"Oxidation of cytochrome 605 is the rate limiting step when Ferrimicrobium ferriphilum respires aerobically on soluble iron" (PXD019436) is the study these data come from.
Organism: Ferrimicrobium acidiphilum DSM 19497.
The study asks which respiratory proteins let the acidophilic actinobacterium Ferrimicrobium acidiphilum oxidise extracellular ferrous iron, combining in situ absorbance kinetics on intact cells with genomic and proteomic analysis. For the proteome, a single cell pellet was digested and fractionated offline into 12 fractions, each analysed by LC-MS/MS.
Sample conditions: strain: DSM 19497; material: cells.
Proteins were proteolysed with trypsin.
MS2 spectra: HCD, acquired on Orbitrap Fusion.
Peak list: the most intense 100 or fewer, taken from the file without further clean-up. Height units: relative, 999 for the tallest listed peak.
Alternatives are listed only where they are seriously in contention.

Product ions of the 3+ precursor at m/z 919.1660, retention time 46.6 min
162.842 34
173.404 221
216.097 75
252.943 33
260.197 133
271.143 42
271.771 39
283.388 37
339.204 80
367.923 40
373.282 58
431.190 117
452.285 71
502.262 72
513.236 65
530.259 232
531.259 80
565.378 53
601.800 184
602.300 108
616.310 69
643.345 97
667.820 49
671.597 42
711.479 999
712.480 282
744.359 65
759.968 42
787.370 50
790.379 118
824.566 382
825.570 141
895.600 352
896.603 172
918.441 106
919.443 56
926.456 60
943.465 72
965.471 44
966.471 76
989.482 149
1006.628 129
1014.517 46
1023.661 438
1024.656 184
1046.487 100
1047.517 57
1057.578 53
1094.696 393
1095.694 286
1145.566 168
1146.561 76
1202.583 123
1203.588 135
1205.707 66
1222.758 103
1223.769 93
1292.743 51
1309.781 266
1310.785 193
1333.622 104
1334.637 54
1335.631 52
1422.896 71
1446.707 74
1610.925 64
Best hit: SSQQVLM[+15.9949]QAGVGMLSQAQALPQLILK (confidence 0.99)
Mods: oxidation on M7
Formula: C119H207N33O37S2
Calculated monoisotopic mass: 2754.4772 Da
Matched intensity: 79%
Cleavages seen: 18 of 25
From protein: Flagellin (hag, A0A0D8FYD3)
Species: Ferrimicrobium acidiphilum
Neutral mass: 2754.476 Da
Peptide ends: one end was not made by the enzyme
Fragment matches: 260.20 [y2+], 373.28 [y3+], 711.48 [y6+], 824.57 [y7+], 895.60 [y8+], 1023.66 [y9+], 1094.70 [y10+], 1222.76 [y11+], 1309.78 [y12+], 1422.90 [y13+], 1610.93 [y15+], 431.19 [b4+], 530.26 [b5+], 643.35 [b6+], 790.38 [b7+], 989.48 [b9+], 1046.49 [b10+], 1145.57 [b11+], 1202.58 [b12+], 1333.62 [b13+], 1446.71 [b14+], 1006.63 [y9-NH3+], 1292.74 [y12-NH3+], 513.24 [b5-NH3+], 502.26 [a5+], 216.10 [SQ internal], 271.14 [AQA internal], 339.20 [LPQ internal], 452.29 [LPQL internal], 531.26 [b5+ 13C], 712.48 [y6+ 13C], 825.57 [y7+ 13C], 896.60 [y8+ 13C], 1024.66 [y9+ 13C], 1095.69 [y10+ 13C], 1146.56 [b11+ 13C], 1203.59 [b12+ 13C], 1223.77 [y11+ 13C], 1310.79 [y12+ 13C]